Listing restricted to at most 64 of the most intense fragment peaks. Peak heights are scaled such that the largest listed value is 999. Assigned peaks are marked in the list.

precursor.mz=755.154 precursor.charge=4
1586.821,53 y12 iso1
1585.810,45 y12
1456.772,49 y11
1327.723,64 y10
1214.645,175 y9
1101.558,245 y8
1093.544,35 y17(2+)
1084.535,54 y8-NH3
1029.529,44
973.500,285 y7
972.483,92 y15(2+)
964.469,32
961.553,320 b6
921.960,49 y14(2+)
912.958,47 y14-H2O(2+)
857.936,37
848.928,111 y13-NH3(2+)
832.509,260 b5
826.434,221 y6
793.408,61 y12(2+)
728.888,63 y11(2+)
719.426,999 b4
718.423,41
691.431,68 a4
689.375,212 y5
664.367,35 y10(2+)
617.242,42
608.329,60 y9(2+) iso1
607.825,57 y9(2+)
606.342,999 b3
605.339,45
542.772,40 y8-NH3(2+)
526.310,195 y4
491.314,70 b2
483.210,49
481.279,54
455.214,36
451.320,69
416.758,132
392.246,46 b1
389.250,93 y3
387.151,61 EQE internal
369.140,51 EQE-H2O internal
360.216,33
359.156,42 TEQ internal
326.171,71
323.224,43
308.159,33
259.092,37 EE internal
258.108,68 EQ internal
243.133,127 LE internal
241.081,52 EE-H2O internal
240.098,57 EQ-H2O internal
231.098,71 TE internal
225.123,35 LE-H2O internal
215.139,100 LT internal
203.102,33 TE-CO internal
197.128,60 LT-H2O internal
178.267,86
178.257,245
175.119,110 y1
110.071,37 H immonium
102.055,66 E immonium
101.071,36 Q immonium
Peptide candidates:
1. (tmtpro)-SVDILELTEQEELLQFHYHTLR (prob. 99%)
Modified residues: a TMTpro tag on the N-terminus
Calculated monoisotopic mass: 3016.5830 Da
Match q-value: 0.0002
Organism: Mus musculus
Measured neutral mass: 3016.587 Da

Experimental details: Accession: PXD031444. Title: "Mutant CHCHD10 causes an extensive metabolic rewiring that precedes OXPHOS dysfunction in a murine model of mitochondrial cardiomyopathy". Origin (species): Mus musculus. Sample details: material: heart. The proteins had been digested by trypsin. Measured on Orbitrap Fusion Lumos (HCD).